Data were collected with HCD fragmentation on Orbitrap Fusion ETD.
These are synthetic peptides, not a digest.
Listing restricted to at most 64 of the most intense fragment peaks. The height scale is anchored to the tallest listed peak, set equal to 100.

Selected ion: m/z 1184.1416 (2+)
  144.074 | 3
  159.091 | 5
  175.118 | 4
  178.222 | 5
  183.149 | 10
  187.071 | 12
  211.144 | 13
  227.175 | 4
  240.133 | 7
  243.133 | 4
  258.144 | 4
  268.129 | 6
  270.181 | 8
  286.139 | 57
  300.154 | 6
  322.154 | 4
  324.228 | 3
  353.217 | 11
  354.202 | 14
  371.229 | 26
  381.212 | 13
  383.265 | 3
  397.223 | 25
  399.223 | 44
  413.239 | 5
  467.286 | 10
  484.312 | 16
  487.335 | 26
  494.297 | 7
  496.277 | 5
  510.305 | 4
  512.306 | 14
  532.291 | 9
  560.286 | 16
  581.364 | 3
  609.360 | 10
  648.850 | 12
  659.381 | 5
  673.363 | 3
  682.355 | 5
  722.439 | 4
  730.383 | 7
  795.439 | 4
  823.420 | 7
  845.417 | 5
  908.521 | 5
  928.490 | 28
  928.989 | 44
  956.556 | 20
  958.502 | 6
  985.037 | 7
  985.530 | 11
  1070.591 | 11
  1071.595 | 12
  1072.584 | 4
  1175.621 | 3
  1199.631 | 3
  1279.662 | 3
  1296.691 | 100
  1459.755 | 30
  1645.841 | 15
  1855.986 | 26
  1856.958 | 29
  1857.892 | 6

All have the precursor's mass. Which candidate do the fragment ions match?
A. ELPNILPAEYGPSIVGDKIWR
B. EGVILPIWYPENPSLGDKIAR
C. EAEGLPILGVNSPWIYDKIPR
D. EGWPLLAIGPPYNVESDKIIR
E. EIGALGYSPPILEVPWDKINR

B, which is EGVILPIWYPENPSLGDKIAR. Ion matches (b and y): 2 for A, 23 for B, 1 for C, 2 for D and 5 for E.

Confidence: 99%
Peak annotations: 159.091 immonium W, 175.118 y1, 183.149 internal-LP-CO, 187.071 b2, 211.144 internal-LP, 227.175 internal-IL, 258.144 a3, 268.129 b3-H2O, 270.181 internal-GVI, 286.139 b3, 324.228 internal-ILP, 371.229 a4, 381.212 b4-H2O, 383.265 internal-GVIL, 397.223 internal-PIW, 399.223 b4, 484.312 a5, 487.335 y4, 494.297 b5-H2O, 510.305 internal-LPIW, 512.306 b5, 560.286 internal-PIWY, 581.364 a6, 609.360 b6, 648.850 y12 2+, 659.381 y6, 722.439 b7, 730.383 y13 2+, 823.420 y14 2+, 908.521 b8, 928.490 y16 2+, 928.989 y16 2+ isotope, 956.556 y9, 985.037 y17 2+, 985.530 y17 2+ isotope, 1070.591 y10, 1071.595 b9, 1072.584 b9 isotope, 1175.621 precursor-NH3 2+, 1199.631 y11, 1279.662 b11-H2O, 1296.691 y12, 1459.755 y13, 1645.841 y14, 1855.986 y16